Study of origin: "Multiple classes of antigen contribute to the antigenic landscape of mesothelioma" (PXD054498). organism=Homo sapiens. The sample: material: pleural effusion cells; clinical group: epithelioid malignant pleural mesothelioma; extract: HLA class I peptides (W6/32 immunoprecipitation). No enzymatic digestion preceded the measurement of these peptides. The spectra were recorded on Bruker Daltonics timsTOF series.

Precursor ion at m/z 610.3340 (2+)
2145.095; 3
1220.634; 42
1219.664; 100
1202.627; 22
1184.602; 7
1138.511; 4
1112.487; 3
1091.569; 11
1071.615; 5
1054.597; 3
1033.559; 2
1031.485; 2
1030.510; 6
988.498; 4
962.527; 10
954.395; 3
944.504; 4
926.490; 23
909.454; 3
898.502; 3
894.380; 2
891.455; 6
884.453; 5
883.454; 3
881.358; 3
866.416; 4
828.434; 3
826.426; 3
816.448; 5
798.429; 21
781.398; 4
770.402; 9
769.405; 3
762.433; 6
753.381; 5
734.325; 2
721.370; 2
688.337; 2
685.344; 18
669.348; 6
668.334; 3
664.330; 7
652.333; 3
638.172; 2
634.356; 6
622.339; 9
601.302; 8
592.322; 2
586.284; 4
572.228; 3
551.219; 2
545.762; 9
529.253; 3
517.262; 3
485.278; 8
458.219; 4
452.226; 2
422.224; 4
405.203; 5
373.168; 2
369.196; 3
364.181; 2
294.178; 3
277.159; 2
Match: KEAEQVLQKF
Reliability: high, 99%
Could also be: none
Error: -6.1 ppm
Organism: Homo sapiens
Precursor neutral mass: 1218.653 Da
Peak assignments:
m/z 277.159: y2-NH3
m/z 294.178: y2
m/z 405.203: y3-NH3
m/z 422.224: y3
m/z 458.219: b4
m/z 586.284: b5
m/z 668.334: b6-NH3
m/z 685.344: b6
m/z 762.433: y6
m/z 781.398: b7-NH3
m/z 798.429: b7
m/z 898.502: a8
m/z 909.454: b8-NH3
m/z 926.490: b8
m/z 944.504: y8-H2O
m/z 962.527: y8
m/z 1054.597: b9
m/z 1091.569: y9
m/z 1219.664: parent